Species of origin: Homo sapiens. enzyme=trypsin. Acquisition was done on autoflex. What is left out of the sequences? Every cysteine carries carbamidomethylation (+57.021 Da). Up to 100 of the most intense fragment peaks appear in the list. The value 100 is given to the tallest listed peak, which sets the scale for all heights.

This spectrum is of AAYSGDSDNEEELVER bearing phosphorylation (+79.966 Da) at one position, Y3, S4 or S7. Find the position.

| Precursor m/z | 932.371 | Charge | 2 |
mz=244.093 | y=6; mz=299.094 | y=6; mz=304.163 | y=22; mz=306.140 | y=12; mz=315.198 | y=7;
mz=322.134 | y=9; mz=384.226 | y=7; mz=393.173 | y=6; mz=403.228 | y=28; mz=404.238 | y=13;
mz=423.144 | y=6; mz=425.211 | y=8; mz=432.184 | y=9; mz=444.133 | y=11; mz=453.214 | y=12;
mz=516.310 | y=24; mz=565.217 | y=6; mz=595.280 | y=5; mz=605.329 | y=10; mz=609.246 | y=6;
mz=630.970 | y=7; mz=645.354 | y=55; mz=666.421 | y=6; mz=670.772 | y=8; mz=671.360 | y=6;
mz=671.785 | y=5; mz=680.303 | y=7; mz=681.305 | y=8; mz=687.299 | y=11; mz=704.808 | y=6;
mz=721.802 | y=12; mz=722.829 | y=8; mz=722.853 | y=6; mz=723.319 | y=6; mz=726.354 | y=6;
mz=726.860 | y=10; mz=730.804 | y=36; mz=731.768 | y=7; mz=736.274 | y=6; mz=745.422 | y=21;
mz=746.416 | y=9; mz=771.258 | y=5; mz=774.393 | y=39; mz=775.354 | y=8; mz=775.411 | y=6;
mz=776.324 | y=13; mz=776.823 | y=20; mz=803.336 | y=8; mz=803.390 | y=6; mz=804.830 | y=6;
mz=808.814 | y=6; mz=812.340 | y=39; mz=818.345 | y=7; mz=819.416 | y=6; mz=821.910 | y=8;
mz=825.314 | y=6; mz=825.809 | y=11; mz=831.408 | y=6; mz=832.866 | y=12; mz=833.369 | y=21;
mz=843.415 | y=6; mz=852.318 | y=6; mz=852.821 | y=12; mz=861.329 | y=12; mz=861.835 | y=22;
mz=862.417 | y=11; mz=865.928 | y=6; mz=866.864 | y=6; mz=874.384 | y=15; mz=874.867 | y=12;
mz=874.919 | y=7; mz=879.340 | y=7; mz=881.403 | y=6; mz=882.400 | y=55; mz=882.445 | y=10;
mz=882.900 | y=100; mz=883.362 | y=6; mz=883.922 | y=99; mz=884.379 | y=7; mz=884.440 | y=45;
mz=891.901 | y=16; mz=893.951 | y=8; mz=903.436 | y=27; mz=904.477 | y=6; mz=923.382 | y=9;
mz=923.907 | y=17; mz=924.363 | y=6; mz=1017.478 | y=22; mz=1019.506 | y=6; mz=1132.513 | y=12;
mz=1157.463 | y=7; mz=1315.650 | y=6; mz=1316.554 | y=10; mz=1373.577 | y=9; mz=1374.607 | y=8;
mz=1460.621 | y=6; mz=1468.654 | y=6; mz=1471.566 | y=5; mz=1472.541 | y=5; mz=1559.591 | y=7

The peptide is AAYSGDS(+79.97)DNEEELVER, with the modification on S7. Putting the modification on S7 matches b4 at 393.173, b6 at 565.217 and y12²⁺ at 736.274; putting it on S4 does not. Ion evidence (b3 at 306.140, b4 at 393.173 and y12²⁺ at 736.274) fits S7, not Y3.

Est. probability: 99%
Matched peaks: 304.163 y2 | 306.140 b3 | 393.173 b4 | 403.228 y3 | 432.184 b5-H2O | 516.310 y4 | 565.217 b6 | 645.354 y5 | 687.299 y12-H3PO4²⁺ | 730.804 y13-H3PO4²⁺ | 736.274 y12²⁺ | 774.393 y6 | 812.340 y14-H3PO4²⁺ | 852.318 y14-H2O²⁺ | 852.821 y14-NH3²⁺ | 861.329 y14²⁺ | 861.835 y14²⁺ iso1 | 883.362 prec-H3PO4²⁺ | 903.436 y7 | 1017.478 y8 | 1132.513 y9 | 1316.554 y11-H3PO4 | 1373.577 y12-H3PO4 | 1460.621 y13-H3PO4 | 1471.566 y12